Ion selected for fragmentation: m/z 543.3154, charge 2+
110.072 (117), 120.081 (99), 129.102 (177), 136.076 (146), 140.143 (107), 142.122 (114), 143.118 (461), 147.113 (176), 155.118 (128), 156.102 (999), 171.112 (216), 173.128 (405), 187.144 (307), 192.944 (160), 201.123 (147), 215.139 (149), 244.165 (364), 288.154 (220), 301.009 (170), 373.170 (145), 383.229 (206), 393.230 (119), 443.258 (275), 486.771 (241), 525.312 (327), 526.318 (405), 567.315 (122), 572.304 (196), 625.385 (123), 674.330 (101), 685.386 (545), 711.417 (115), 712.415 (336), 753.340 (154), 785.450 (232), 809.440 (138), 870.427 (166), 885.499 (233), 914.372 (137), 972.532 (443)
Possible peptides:
* ISK(lac)LEAGAPK | probable
Chemical formula: C48H84N12O16
Calculated monoisotopic mass: 1084.6128 Da
Error: +3.1 ppm
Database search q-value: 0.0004
Residues the ladder does not order: A6-A8
Peak identities: 129.102 y1-H2O, 147.113 y1, 173.128 a2, 201.123 b2, 244.165 y2, 383.229 b3-H2O, 443.258 y5, 486.771 y9++, 572.304 y6, 685.386 y7, 885.499 y8, 972.532 y9

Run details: The analysed material came from Frankliniella sp. BIOUG14947-G11. Cleavage enzyme: trypsin. MS2 spectra: HCD, acquired on Q Exactive HF.